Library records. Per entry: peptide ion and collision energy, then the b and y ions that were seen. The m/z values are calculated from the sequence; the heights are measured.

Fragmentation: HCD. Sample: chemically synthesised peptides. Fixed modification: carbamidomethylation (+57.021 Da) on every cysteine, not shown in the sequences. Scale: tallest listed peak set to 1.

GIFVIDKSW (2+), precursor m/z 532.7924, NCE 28
<peaks>
m/z 171.1128 | h 0.167 | ann b2
m/z 205.0972 | h 0.084 | ann y1
m/z 292.1292 | h 0.056 | ann y2
m/z 318.1812 | h 0.503 | ann b3
m/z 324.6712 | h 0.007 | ann y5(2+)
m/z 374.2054 | h 0.017 | ann y6(2+)
m/z 417.2496 | h 0.162 | ann b4
m/z 420.2242 | h 0.096 | ann y3
m/z 447.7396 | h 0.147 | ann y7(2+)
m/z 530.3337 | h 0.028 | ann b5
m/z 535.2511 | h 0.289 | ann y4
m/z 645.3607 | h 0.009 | ann b6
m/z 648.3351 | h 1.000 | ann y5
m/z 747.4036 | h 0.404 | ann y6
m/z 773.4556 | h 0.005 | ann b7
m/z 860.4876 | h 0.062 | ann b8
m/z 894.4720 | h 0.306 | ann y7
</peaks>

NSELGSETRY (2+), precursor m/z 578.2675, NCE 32
<peaks>
m/z 182.0812 | h 0.048 | ann y1
m/z 202.0822 | h 0.362 | ann b2
m/z 331.1248 | h 0.293 | ann b3
m/z 338.1823 | h 0.027 | ann y2
m/z 413.2087 | h 0.011 | ann y7(2+)
m/z 439.2299 | h 0.157 | ann y3
m/z 444.2089 | h 0.019 | ann b4
m/z 568.2725 | h 0.075 | ann y4
m/z 655.3046 | h 0.158 | ann y5
m/z 712.3260 | h 1.000 | ann y6
m/z 825.4101 | h 0.622 | ann y7
m/z 954.4527 | h 0.271 | ann y8
m/z 1041.4847 | h 0.042 | ann y9
</peaks>

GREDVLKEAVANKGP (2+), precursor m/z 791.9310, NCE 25
<peaks>
m/z 116.0706 | h 0.012 | ann y1
m/z 301.1870 | h 0.080 | ann y3
m/z 415.2299 | h 0.048 | ann y4
m/z 458.1994 | h 0.077 | ann b4
m/z 486.2671 | h 0.042 | ann y5
m/z 584.8196 | h 0.024 | ann b11(2+)
m/z 585.3355 | h 0.034 | ann y6
m/z 641.8411 | h 0.061 | ann b12(2+)
m/z 656.3726 | h 0.048 | ann y7
m/z 670.3519 | h 0.052 | ann b6
m/z 705.8886 | h 1.000 | ann b13(2+)
m/z 734.3994 | h 0.620 | ann b14(2+)
m/z 798.4468 | h 0.080 | ann b7
m/z 927.4894 | h 0.057 | ann b8
m/z 1097.5950 | h 0.069 | ann b10
m/z 1125.6626 | h 0.024 | ann y11
m/z 1168.6321 | h 0.080 | ann b11
m/z 1282.6750 | h 0.055 | ann b12
</peaks>

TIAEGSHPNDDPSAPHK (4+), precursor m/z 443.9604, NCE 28
<peaks>
m/z 147.1128 | h 0.118 | ann y1
m/z 191.1159 | h 0.085 | ann y3(2+)
m/z 215.1390 | h 0.367 | ann b2
m/z 284.1717 | h 0.150 | ann y2
m/z 318.6768 | h 1.000 | ann y6(2+)
m/z 381.2245 | h 0.577 | ann y3
m/z 452.2616 | h 0.121 | ann y4
m/z 520.2342 | h 0.333 | ann y15(3+)
m/z 539.2936 | h 0.344 | ann y5
m/z 559.2722 | h 0.060 | ann b6
m/z 607.7811 | h 0.086 | ann y11(2+)
m/z 636.3464 | h 0.592 | ann y6
m/z 651.2971 | h 0.163 | ann y12(2+)
m/z 679.8078 | h 0.919 | ann y13(2+)
m/z 744.3291 | h 0.251 | ann y14(2+)
m/z 745.3313 | h 0.148 | ann b15(2+)
m/z 751.3734 | h 0.057 | ann y7
m/z 1077.4960 | h 0.155 | ann y10
</peaks>

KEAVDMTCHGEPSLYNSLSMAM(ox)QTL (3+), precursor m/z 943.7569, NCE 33
<peaks>
m/z 132.1019 | h 0.672 | ann y1
m/z 233.1496 | h 1.000 | ann y2
m/z 258.1448 | h 0.230 | ann b2
m/z 329.1819 | h 0.182 | ann b3
m/z 361.2082 | h 0.327 | ann y3
m/z 428.2504 | h 0.255 | ann b4
m/z 508.2436 | h 0.326 | ann y4
m/z 543.2773 | h 0.311 | ann b5
m/z 629.7632 | h 0.928 | ann b11(2+)
m/z 674.3178 | h 0.146 | ann b6
m/z 678.2896 | h 0.112 | ann b12(2+)
m/z 721.8056 | h 0.271 | ann b13(2+)
m/z 775.3655 | h 0.177 | ann b7
m/z 778.3476 | h 0.617 | ann b14(2+)
m/z 859.8793 | h 0.495 | ann b15(2+)
m/z 916.9008 | h 0.446 | ann b16(2+)
m/z 935.3961 | h 0.116 | ann b8
m/z 1016.9588 | h 0.191 | ann b18(2+)
m/z 1060.4749 | h 0.271 | ann b19(2+)
m/z 1072.4551 | h 0.211 | ann b9
m/z 1129.4764 | h 0.137 | ann b10
m/z 1258.5190 | h 0.417 | ann b11
</peaks>

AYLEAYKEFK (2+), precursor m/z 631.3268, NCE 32
<peaks>
m/z 147.1128 | h 0.133 | ann y1
m/z 235.1077 | h 1.000 | ann b2
m/z 294.1812 | h 0.283 | ann y2
m/z 348.1918 | h 0.161 | ann b3
m/z 357.6947 | h 0.004 | ann y5(2+)
m/z 393.2133 | h 0.039 | ann y6(2+)
m/z 423.2238 | h 0.115 | ann y3
m/z 457.7346 | h 0.063 | ann y7(2+)
m/z 477.2344 | h 0.084 | ann b4
m/z 484.7398 | h 0.002 | ann b8(2+)
m/z 514.2766 | h 0.281 | ann y8(2+)
m/z 548.2715 | h 0.031 | ann b5
m/z 551.3188 | h 0.138 | ann y4
m/z 558.2740 | h 0.001 | ann b9(2+)
m/z 595.8082 | h 0.094 | ann y9(2+)
m/z 711.3348 | h 0.014 | ann b6
m/z 714.3821 | h 0.175 | ann y5
m/z 785.4192 | h 0.367 | ann y6
m/z 839.4298 | h 0.006 | ann b7
m/z 914.4618 | h 0.429 | ann y7
m/z 968.4724 | h 0.053 | ann b8
m/z 1027.5459 | h 0.351 | ann y8
m/z 1115.5408 | h 0.013 | ann b9
m/z 1190.6093 | h 0.011 | ann y9
</peaks>

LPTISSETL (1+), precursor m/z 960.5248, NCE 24
<peaks>
m/z 211.1441 | h 0.055 | ann b2
m/z 233.1496 | h 0.015 | ann y2
m/z 312.1918 | h 0.204 | ann b3
m/z 362.1922 | h 0.010 | ann y3
m/z 425.2758 | h 0.400 | ann b4
m/z 449.2242 | h 0.011 | ann y4
m/z 512.3079 | h 0.411 | ann b5
m/z 536.2562 | h 0.072 | ann y5
m/z 599.3399 | h 0.179 | ann b6
m/z 649.3403 | h 0.181 | ann y6
m/z 728.3825 | h 1.000 | ann b7
m/z 750.3880 | h 0.070 | ann y7
m/z 829.4302 | h 0.789 | ann b8
m/z 847.4407 | h 0.270 | ann y8
</peaks>